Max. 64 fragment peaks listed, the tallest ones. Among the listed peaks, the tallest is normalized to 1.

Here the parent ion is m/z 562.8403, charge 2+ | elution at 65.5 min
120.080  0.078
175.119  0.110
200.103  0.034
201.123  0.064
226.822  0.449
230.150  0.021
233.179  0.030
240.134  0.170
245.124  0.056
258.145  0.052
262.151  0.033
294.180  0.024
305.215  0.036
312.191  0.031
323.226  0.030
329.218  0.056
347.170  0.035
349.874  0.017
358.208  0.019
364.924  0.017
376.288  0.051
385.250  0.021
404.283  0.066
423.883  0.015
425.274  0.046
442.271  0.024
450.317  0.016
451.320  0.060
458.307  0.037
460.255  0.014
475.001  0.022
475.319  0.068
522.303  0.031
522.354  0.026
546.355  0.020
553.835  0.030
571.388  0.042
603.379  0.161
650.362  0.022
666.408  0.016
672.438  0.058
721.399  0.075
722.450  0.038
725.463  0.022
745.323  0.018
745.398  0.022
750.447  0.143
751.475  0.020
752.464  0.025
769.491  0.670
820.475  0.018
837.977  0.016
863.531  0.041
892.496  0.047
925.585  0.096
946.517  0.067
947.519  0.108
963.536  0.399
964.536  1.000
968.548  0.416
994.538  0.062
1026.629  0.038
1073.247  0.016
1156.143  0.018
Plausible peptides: {"(tmtpro)-VAQFLSR": "99%"}
Elemental formula: C45[13C]7H86N12[15N]2O13; Cleavages seen: 6 of 6; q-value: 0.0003
Matched peaks: 175.119 = y1 +R, 262.151 = y2 +S, 522.303 = y4 +FL, 650.362 = y5 +Q, 721.399 = y6 +A, 404.283 = b1 +(tmtpro)-V, 475.319 = b2 +A, 603.379 = b3 +Q, 750.447 = b4 +F, 863.531 = b5 +L, 245.124 = y2-NH3, 358.208 = y3-NH3, 376.288 = a1, 722.450 = a4, 553.835 = precursor-H2O++, 120.080 = imm. F, 305.215 = whole tag

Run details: Proteolytic enzyme: trypsin. Note that the instrument was Orbitrap Fusion Lumos.